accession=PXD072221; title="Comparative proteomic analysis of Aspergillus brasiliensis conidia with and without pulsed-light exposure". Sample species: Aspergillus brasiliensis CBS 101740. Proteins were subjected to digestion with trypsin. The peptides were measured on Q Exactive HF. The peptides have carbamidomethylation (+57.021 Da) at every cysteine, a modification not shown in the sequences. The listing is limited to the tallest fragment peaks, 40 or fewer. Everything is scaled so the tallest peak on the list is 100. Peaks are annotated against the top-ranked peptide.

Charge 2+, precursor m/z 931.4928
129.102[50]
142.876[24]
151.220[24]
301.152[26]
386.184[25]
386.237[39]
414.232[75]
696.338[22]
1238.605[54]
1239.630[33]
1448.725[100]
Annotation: 1238.605: y12, 1448.725: y14, 301.152: b3, 414.232: b4, 129.102: y1-H2O, 386.237: a4
Candidate sequences:
  KGDLPISTGTTSIDESLK (0.60)
Precursor neutral mass: 1860.971 Da